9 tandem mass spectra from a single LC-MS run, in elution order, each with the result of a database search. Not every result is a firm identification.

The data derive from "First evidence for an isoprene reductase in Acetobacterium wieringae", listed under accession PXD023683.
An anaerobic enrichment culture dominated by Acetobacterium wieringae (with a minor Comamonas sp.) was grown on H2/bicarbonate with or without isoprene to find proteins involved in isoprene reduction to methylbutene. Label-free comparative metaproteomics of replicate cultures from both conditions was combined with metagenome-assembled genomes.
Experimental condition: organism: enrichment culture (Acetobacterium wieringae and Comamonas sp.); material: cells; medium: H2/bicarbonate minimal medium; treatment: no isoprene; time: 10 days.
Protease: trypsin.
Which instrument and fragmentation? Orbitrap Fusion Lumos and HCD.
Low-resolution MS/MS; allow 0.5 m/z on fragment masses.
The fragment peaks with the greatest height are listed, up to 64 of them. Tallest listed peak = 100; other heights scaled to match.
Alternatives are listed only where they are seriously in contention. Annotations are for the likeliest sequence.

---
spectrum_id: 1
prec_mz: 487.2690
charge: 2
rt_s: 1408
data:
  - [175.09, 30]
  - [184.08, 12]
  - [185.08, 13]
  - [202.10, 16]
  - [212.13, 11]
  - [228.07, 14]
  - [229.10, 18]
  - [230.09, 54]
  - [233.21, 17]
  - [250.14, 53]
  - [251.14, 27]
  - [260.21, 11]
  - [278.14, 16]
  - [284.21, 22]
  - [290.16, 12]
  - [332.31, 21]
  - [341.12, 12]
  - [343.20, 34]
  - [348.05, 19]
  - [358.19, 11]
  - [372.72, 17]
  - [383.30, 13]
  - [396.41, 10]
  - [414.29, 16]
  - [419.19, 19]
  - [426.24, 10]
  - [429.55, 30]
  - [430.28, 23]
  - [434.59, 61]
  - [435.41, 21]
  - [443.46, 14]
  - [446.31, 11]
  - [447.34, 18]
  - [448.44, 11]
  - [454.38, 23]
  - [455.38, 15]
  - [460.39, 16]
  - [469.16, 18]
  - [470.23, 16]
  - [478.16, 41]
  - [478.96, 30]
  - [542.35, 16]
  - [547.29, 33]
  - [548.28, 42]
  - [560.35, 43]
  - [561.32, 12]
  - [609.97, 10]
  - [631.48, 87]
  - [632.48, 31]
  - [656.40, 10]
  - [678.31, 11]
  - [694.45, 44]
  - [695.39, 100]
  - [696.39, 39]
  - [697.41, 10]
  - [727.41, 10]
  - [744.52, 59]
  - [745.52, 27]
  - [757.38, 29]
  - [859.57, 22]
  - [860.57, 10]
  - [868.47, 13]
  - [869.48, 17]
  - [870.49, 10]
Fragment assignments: {"202.10": "a(2)", "212.13": "b(2)-H2O", "230.09": "b(2)", "332.31": "y(3)", "343.20": "b(3)", "414.29": "b(4)", "430.28": "y(4)-NH3 or y(8)++", "447.34": "y(4)", "478.16": "precursor-H2O++", "542.35": "y(5)-H2O", "560.35": "y(5)", "561.32": "y(5) 13C", "631.48": "y(6)", "632.48": "y(6) 13C", "744.52": "y(7)", "745.52": "y(7) 13C", "859.57": "y(8)", "860.57": "y(8) 13C"}
First choice: NDLAIDGKK, probability 95%
Elemental formula: C41H72N12O15
Monoisotopic mass: 972.5240 Da
Precursor mass error: -0.6 ppm
Share of listed intensity explained: 35%
Measured neutral mass: 972.523 Da

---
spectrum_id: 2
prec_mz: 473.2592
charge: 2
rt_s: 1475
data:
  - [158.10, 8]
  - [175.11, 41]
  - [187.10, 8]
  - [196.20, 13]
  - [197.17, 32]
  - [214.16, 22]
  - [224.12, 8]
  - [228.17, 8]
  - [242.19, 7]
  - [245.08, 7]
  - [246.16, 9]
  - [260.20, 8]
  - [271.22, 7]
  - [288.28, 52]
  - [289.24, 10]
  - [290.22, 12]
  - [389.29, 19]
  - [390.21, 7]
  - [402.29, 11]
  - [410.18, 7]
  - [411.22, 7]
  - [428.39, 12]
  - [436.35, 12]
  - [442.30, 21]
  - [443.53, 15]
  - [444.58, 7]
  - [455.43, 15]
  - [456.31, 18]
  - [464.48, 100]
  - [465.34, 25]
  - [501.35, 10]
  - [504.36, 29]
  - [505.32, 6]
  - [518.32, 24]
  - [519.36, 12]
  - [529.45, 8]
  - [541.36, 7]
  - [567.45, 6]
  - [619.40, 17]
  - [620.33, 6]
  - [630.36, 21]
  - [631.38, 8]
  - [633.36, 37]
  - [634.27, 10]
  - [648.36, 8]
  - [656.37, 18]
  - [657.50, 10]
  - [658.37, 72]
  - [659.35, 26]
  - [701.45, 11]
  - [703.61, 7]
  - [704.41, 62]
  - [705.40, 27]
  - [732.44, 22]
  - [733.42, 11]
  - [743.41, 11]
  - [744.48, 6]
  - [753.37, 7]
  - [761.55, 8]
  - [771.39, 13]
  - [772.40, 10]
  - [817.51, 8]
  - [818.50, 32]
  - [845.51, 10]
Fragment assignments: {"158.10": "y(1)-NH3", "175.11": "y(1)", "196.20": "b(2)-H2O", "197.17": "b(2)-NH3", "214.16": "b(2)", "271.22": "y(2)-NH3", "288.28": "y(2)", "442.30": "b(4)", "464.48": "precursor-H2O++", "501.35": "a(5)", "504.36": "y(4)", "505.32": "y(4) 13C", "529.45": "b(5)", "619.40": "y(5)", "620.33": "y(5) 13C", "630.36": "a(6)", "658.37": "b(6)", "659.35": "b(6) 13C", "732.44": "y(6)", "733.42": "y(6) 13C", "743.41": "a(7)", "753.37": "b(7)-H2O", "771.39": "b(7)"}
First choice: GRLDSELR, probability 95%
Elemental formula: C38H68N14O14
Monoisotopic mass: 944.5039 Da
Precursor mass error: -0.1 ppm
Share of listed intensity explained: 50%
Measured neutral mass: 944.504 Da

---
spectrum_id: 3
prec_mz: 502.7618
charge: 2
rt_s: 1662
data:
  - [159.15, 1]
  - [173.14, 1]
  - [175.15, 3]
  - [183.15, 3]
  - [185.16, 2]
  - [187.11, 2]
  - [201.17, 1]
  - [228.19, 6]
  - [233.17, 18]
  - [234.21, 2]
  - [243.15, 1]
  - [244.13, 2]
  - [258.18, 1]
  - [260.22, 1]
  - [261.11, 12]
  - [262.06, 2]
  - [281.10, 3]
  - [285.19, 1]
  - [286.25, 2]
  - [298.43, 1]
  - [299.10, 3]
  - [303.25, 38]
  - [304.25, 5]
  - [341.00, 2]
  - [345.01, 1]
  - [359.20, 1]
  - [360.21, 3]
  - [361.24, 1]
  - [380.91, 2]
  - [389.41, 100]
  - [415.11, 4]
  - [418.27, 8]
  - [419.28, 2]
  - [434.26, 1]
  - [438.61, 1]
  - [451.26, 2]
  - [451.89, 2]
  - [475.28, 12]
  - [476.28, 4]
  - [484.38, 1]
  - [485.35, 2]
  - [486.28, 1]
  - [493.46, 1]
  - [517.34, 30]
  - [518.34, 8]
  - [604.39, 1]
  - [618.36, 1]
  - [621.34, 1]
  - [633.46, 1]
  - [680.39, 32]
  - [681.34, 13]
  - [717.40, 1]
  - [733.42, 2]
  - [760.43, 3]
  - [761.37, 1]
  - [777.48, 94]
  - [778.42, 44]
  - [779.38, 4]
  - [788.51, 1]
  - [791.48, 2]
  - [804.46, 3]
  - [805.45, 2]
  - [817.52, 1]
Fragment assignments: {"175.15": "y(1)", "228.19": "b(3)", "303.25": "y(2)", "389.41": "y(6)++", "418.27": "y(3)", "419.28": "y(3) 13C", "517.34": "y(4)", "518.34": "y(4) 13C", "680.39": "y(5)", "681.34": "y(5) 13C", "760.43": "y(6)-NH3", "761.37": "y(6)-NH3 13C", "777.48": "y(6)", "778.42": "y(6) 13C"}
First choice: AGVPYVDQR, probability 98%
Elemental formula: C44H69N13O14
Monoisotopic mass: 1003.5087 Da
Precursor mass error: +0.4 ppm
Share of listed intensity explained: 75%
Measured neutral mass: 1003.509 Da

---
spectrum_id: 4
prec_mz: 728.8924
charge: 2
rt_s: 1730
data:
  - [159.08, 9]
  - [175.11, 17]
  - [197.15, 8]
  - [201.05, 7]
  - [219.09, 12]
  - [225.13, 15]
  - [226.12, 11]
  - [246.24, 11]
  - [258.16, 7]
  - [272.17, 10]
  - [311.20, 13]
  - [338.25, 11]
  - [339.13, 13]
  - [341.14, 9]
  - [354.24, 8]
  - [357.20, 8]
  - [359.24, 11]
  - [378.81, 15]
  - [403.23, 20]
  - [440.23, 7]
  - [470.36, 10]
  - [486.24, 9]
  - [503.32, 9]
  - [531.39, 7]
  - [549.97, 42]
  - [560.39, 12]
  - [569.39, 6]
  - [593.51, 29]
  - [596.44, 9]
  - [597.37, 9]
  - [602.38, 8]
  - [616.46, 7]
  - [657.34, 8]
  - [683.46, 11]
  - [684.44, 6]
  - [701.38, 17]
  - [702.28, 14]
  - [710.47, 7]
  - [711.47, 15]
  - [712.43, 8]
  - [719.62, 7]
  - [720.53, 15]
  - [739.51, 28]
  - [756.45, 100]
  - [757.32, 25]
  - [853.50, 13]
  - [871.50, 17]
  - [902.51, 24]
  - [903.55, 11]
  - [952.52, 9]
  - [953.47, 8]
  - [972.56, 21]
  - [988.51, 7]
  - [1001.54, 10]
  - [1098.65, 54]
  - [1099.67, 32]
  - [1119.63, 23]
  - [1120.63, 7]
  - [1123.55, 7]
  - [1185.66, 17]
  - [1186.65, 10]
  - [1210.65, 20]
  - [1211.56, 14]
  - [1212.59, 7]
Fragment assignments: {"159.08": "b(2)", "246.24": "y(2)", "272.17": "b(3)", "341.14": "b(4)-H2O", "357.20": "y(3)-H2O", "359.24": "b(4)", "486.24": "y(4)-NH3", "503.32": "y(4)", "549.97": "y(9)++", "593.51": "y(10)++", "602.38": "y(5)", "739.51": "y(6)", "902.51": "y(7)", "903.55": "y(7) 13C", "1001.54": "y(8)", "1098.65": "y(9)", "1099.67": "y(9) 13C", "1185.66": "y(10)", "1186.65": "y(10) 13C"}
First choice: TGLSPVYHVQEVK, probability 99%
Elemental formula: C66H105N17O20
Monoisotopic mass: 1455.7722 Da
Precursor mass error: -1.3 ppm
Share of listed intensity explained: 36%
Measured neutral mass: 1455.770 Da

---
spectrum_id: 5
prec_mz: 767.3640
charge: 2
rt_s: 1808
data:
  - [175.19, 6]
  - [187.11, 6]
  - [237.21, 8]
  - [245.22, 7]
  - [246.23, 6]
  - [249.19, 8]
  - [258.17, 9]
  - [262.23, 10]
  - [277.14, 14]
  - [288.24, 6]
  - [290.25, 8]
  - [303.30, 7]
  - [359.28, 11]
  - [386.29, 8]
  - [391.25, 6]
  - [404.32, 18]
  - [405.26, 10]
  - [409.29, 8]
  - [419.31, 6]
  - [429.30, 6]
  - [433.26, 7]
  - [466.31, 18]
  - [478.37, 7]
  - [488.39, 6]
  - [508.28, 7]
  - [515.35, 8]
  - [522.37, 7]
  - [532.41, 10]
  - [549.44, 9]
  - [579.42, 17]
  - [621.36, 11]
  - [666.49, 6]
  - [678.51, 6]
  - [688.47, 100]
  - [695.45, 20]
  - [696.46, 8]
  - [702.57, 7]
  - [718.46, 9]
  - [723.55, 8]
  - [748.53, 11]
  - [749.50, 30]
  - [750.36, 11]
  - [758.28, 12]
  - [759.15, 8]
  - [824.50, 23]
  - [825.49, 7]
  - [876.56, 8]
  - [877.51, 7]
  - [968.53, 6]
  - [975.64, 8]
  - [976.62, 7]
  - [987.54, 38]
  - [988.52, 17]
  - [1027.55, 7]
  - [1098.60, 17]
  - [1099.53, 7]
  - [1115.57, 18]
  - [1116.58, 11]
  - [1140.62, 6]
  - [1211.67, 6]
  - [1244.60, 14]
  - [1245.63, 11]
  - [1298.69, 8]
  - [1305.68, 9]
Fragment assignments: {"246.23": "y(2)", "262.23": "a(3)", "290.25": "b(3)", "303.30": "y(3)", "386.29": "y(4)-H2O", "391.25": "a(4)", "404.32": "y(4)", "419.31": "b(4)", "515.35": "y(5)-NH3", "532.41": "y(5)", "549.44": "y(9)-H2O++", "678.51": "y(6)-NH3", "695.45": "y(6)", "758.28": "precursor-H2O++", "824.50": "y(7)", "825.49": "y(7) 13C", "987.54": "y(8)", "988.52": "y(8) 13C", "1098.60": "y(9)-NH3", "1099.53": "y(9)-NH3 13C", "1115.57": "y(9)", "1116.58": "y(9) 13C", "1244.60": "y(10)", "1245.63": "y(10) 13C"}
First choice: AAFEQYEYQTGVK, probability 99%
Elemental formula: C70H100N16O23
Monoisotopic mass: 1532.7147 Da
Precursor mass error: -0.8 ppm
Share of listed intensity explained: 40%
Measured neutral mass: 1532.713 Da

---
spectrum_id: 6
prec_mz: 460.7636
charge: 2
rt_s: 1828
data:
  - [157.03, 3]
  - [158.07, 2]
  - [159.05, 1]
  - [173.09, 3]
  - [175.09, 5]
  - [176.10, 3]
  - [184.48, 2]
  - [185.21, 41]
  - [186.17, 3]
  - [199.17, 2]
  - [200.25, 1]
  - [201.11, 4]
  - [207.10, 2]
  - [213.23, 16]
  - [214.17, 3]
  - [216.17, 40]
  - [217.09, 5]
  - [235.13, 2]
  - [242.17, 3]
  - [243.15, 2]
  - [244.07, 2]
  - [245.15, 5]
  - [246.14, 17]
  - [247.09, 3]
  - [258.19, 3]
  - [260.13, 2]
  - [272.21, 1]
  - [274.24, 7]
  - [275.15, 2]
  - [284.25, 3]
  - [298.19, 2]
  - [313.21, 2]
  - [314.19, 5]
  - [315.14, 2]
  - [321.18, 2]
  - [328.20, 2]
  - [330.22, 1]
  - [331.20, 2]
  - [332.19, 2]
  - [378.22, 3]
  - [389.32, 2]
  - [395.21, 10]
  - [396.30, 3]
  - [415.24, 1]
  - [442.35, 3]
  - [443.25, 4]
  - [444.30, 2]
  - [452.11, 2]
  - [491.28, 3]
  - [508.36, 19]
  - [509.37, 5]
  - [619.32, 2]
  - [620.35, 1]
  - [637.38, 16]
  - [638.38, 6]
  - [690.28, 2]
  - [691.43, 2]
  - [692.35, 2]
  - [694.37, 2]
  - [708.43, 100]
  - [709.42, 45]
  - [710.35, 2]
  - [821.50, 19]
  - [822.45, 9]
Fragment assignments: {"175.09": "y(1)", "185.21": "a(2)", "213.23": "b(2)", "284.25": "b(3)", "378.22": "y(3)-NH3", "395.21": "y(3)", "396.30": "y(3) 13C", "491.28": "y(4)-NH3", "508.36": "y(4)", "509.37": "y(4) 13C", "637.38": "y(5)", "638.38": "y(5) 13C", "691.43": "y(6)-NH3", "708.43": "y(6)", "709.42": "y(6) 13C", "821.50": "y(7)", "822.45": "y(7) 13C"}
First choice: VLAELGYR, probability 98%
Elemental formula: C42H69N11O12
Monoisotopic mass: 919.5127 Da
Precursor mass error: -0.1 ppm
Share of listed intensity explained: 65%
Measured neutral mass: 919.513 Da

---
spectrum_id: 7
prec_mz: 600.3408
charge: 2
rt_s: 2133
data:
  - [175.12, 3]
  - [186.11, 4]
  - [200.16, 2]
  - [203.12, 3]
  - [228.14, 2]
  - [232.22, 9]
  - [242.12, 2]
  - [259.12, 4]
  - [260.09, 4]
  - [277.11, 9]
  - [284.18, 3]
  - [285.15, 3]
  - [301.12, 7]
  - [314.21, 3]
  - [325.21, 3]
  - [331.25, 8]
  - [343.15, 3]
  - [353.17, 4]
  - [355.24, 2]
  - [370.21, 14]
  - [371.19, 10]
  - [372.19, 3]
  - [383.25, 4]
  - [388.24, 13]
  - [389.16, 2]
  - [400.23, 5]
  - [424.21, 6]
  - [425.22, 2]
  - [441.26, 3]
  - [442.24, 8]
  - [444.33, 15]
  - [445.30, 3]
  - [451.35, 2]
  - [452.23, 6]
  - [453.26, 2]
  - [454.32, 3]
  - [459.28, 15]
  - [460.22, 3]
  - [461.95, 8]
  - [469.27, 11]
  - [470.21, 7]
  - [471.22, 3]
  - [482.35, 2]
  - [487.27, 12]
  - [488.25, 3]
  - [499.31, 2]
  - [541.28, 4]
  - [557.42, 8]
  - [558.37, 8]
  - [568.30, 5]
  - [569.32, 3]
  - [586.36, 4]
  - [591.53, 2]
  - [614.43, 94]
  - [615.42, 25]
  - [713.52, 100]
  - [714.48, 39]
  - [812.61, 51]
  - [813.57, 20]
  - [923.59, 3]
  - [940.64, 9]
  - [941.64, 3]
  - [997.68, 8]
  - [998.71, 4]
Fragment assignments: {"175.12": "y(1)", "242.12": "b(3)", "353.17": "b(4)-H2O", "469.27": "y(4)-H2O or b(5)-NH3", "487.27": "y(4)", "488.25": "y(4) 13C", "557.42": "b(6)", "614.43": "b(7)", "615.42": "b(7) 13C", "713.52": "b(8)", "812.61": "y(8)-NH3", "813.57": "y(8)-NH3 13C", "940.64": "y(9)-H2O", "997.68": "a(11)"}
First choice: AVAEDAGVALKR, probability 60%; else QRADDILQLK, probability 20%
More than one sequence is compatible with the scan.
Measured neutral mass: 1198.667 Da

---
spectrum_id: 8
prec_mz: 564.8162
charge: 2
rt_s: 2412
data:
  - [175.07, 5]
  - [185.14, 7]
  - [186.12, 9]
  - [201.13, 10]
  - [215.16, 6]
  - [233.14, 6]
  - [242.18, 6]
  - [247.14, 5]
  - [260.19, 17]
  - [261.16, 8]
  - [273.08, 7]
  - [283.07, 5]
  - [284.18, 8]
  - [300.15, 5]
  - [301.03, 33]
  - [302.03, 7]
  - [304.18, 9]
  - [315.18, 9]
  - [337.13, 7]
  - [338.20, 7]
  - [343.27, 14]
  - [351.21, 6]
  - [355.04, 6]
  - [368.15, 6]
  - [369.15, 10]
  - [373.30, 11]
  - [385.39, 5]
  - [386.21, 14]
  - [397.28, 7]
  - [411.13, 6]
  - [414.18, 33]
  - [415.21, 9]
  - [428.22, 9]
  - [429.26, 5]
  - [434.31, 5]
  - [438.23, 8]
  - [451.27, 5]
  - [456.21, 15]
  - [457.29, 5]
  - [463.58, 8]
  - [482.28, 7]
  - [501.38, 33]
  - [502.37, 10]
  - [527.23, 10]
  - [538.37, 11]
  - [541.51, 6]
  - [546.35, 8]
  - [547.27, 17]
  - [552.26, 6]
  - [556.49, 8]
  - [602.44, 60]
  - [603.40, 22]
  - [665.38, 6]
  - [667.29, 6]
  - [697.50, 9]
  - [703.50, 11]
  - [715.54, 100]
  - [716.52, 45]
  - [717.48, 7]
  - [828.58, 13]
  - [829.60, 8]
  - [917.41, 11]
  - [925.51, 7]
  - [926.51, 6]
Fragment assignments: {"186.12": "b(2)", "242.18": "y(2)-H2O", "260.19": "y(2)", "273.08": "a(3)", "283.07": "b(3)-H2O", "284.18": "b(3)-NH3", "300.15": "y(3)-NH3", "301.03": "b(3)", "386.21": "a(4)", "397.28": "b(4)-NH3", "414.18": "b(4)", "415.21": "b(4) 13C", "527.23": "b(5)", "602.44": "y(6)", "603.40": "y(6) 13C", "697.50": "b(7)", "715.54": "y(7)", "716.52": "y(7) 13C", "828.58": "y(8)", "829.60": "y(8) 13C", "925.51": "y(9)-H2O"}
First choice: QGDLLIGDGLK, probability 85%
Elemental formula: C49H85N13O17
Monoisotopic mass: 1127.6186 Da
Precursor mass error: -0.7 ppm
Share of listed intensity explained: 54%
Measured neutral mass: 1127.618 Da

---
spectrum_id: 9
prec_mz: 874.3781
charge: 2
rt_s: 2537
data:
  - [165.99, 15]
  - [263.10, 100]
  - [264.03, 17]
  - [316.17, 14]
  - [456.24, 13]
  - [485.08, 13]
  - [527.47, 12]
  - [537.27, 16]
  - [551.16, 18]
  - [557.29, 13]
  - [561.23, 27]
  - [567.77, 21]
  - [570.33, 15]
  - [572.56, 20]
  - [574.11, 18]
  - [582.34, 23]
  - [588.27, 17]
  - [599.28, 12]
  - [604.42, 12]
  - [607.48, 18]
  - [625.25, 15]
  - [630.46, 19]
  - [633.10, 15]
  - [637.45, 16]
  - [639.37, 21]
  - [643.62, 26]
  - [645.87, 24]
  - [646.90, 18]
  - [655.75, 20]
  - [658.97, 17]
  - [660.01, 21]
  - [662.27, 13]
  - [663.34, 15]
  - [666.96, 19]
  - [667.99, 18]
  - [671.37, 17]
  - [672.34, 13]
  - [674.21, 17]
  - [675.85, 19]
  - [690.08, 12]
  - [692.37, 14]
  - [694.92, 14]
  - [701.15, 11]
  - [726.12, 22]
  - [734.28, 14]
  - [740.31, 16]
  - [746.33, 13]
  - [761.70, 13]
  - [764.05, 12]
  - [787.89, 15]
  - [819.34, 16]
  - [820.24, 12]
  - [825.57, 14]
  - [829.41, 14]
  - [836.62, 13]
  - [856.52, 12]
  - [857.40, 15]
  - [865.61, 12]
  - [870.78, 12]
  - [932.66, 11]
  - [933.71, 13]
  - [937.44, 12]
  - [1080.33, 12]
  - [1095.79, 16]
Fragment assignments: no assignments
First choice: no confident match
Measured neutral mass: 1746.742 Da